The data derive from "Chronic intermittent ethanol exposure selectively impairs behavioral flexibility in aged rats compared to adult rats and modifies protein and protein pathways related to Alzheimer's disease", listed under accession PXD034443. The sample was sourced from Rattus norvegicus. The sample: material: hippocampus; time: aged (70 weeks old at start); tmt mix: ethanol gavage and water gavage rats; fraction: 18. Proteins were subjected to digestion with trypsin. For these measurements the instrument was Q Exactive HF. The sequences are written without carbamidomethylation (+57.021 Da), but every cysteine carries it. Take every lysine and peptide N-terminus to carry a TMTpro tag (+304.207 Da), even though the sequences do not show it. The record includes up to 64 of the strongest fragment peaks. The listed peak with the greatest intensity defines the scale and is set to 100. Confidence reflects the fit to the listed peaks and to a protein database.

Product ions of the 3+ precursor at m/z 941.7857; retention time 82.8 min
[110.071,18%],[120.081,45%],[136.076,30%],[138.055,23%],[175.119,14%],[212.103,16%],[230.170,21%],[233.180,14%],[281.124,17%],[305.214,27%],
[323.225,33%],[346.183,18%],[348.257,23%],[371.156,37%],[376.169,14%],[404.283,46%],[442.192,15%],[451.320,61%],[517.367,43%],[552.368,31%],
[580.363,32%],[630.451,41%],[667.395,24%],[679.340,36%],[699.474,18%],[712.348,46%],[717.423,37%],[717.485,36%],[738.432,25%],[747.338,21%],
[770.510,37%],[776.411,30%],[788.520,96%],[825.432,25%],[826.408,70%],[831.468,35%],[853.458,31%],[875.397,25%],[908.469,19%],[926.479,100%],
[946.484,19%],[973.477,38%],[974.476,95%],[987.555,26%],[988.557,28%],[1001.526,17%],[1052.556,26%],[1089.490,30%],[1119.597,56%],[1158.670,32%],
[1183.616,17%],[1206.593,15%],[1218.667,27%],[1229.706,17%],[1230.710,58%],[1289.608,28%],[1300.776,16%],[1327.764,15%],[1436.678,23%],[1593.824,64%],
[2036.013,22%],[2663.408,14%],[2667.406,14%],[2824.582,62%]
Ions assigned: 120.08 (imm F) | 136.08 (imm Y) | 175.12 (y1) | 305.21 (intact tag) | 346.18 (y3) | 712.35 (b3) | 747.34 (y7) | 825.43 (b4) | 875.40 (y8) | 908.47 (b5-H2O) | 926.48 (b5) | 1089.49 (y10) | 1206.59 (b8-H2O) | 1289.61 (y12) | 1436.68 (y13)
Rank 1: DYEITPNSYFSLDVQTQGDGNR (confidence 0.99)
Modified residues: only the fixed ones | Chemical formula: C116[13C]7H184N30[15N]2O44 | Precursor mass error: +1.2 ppm | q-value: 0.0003